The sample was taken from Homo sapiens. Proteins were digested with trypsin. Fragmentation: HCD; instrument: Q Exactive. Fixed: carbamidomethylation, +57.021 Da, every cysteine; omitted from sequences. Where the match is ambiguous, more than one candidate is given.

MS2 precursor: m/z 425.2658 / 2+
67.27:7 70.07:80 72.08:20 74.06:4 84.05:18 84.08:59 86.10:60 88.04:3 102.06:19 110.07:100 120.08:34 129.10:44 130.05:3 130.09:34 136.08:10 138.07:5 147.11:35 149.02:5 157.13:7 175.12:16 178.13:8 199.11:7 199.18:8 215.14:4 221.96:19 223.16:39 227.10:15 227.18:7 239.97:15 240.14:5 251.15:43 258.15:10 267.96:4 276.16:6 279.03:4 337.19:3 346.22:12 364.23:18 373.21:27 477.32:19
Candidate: HLILPEK, 99%
Modified residues: none
Formula: C40H68N10O10
Monoisotopic mass: 848.5120 Da
Precursor mass error: +5.9 ppm
Backbone bonds with an ion: 5 of 6
Protein: U5 small nuclear ribonucleoprotein 200 kDa helicase (SNRNP200, O75643)
Protein's organism: Homo sapiens
Observed mass: 848.517 Da
Order not shown by the fragments: H1-L2
Peak annotations:
67.27 7 ?
70.07 80 imm P
72.08 20 ?
74.06 4 ?
84.05 18 imm E-H2O
84.08 59 imm K-NH3
86.10 60 imm L/I
88.04 3 ?
102.06 19 imm E
110.07 100 imm H
120.08 34 ?
129.10 44 y1-H2O
130.05 3 ?
130.09 34 y1-NH3
136.08 10 ?
138.07 5 ?
147.11 35 y1
149.02 5 ?
157.13 7 ?
175.12 16 ?
178.13 8 ?
199.11 7 int(PE-CO)
199.18 8 int(LI-CO)
215.14 4 ?
221.96 19 ?
223.16 39 a2
227.10 15 int(PE)
227.18 7 int(LI)
239.97 15 ?
240.14 5 ?
251.15 43 b2
258.15 10 y2-H2O
267.96 4 ?
276.16 6 y2
279.03 4 ?
337.19 3 ?
346.22 12 b3-H2O
364.23 18 b3
373.21 27 y3
477.32 19 b4